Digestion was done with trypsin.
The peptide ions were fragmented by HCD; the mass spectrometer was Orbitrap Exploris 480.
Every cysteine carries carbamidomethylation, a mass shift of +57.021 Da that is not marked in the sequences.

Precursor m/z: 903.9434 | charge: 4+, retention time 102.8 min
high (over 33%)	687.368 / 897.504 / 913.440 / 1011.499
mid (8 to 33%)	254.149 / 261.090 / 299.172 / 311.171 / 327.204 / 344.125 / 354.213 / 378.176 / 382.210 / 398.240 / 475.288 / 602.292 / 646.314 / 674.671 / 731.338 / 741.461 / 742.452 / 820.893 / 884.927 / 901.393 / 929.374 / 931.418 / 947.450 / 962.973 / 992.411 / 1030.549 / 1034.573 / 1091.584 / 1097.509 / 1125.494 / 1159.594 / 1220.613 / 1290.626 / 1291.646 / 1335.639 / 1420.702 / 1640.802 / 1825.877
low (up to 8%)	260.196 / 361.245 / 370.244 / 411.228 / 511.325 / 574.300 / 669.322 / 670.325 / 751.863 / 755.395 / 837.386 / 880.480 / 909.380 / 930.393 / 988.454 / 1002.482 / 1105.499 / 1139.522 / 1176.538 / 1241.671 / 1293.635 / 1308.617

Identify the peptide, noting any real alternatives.
- VLNALDEKFEMETAPVGGAGYEAEGHPLPDNTLK, almost certain

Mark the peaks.
mz,ion
254.149,internal PVG
260.196,y2
261.090,internal EM
299.172,internal LNA
311.171,internal PVGG
327.204,b3
361.245,y3
370.244,a4
382.210,internal PVGGA
398.240,b4
475.288,y4
511.325,b5
674.671,y20^3+
687.368,y6
751.863,b13-H2O^2+
755.395,b7
820.893,y15^2+
880.480,y8-NH3
884.927,y17^2+
897.504,y8
913.440,y18^2+
962.973,y19^2+
1002.482,y20-H2O^2+
1011.499,y20^2+
1030.549,b9
1034.573,y9
1091.584,y10
1159.594,b10
1220.613,y11
1290.626,b11
1291.646,y12
1420.702,y13
1640.802,y15
1825.877,y18

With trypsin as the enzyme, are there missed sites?
missed=1; after K8.

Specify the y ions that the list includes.
y2, y3, y4, y6, y8, y9, y10, y11, y12, y13, y15, y17, y18, y19 and y20.

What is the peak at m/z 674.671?
At m/z 674.671 the ion is y20^3+, which denotes the last 20 residues (PVGGAGYEAEGHPLPDNTLK), charge 3+.

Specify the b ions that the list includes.
b3, b4, b5, b7, b9, b10 and b11.